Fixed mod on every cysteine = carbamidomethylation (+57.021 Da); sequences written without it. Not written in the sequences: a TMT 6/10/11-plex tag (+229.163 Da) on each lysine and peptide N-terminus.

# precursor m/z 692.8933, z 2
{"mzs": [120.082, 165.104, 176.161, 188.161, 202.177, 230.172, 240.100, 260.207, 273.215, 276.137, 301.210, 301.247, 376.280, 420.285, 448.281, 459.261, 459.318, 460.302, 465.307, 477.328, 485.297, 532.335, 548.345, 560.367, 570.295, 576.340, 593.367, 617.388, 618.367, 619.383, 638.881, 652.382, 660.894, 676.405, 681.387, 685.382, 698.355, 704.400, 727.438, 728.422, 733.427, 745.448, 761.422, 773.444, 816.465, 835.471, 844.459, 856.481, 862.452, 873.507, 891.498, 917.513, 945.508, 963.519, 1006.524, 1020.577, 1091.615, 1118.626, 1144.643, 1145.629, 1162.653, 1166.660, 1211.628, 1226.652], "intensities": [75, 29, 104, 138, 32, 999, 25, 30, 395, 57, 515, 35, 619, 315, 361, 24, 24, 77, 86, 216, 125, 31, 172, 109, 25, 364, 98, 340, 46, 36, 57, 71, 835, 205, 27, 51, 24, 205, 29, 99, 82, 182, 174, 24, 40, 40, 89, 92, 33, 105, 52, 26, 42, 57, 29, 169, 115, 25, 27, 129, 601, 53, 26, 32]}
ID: AFQQGM[Oxidation]TK
Confidence: almost certain
Theoretical neutral mass: 1383.7586 Da
Mass error: +9.7 ppm
Backbone bonds with an ion: 7 of 7
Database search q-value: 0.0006
Stretches of unproven order: none
Fragment ions:
* 120.082 = imm F
* 230.172 = tag ion
* 273.215 = a1
* 301.210 = b1
* 376.280 = y1
* 420.285 = a2
* 448.281 = b2
* 459.318 = y2-H2O
* 460.302 = y2-NH3
* 477.328 = y2
* 548.345 = a3
* 560.367 = y3-CH4SO
* 576.340 = b3
* 617.388 = y4-CH4SO
* 660.894 = p-CH4SO^2+
* 676.405 = a4
* 681.387 = y4
* 704.400 = b4
* 733.427 = a5
* 745.448 = y5-CH4SO
* 761.422 = b5
* 844.459 = b6-CH4SO
* 873.507 = y6-CH4SO
* 945.508 = b7-CH4SO
* 1020.577 = y7-CH4SO

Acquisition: In terms of species, the sample is from Desulfitobacterium hafniense DCB-2. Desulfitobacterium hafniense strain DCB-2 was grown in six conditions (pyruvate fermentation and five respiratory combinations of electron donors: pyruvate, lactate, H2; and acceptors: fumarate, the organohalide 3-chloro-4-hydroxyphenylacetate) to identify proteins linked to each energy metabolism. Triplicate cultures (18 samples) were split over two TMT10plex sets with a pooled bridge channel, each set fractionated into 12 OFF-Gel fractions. Conditions of this sample: strain: DCB-2; material: cells; extract: OFF-Gel peptide fraction; fraction: 12. The peptides result from digestion with trypsin. Fragmentation by HCD; spectra measured on Orbitrap Fusion Lumos.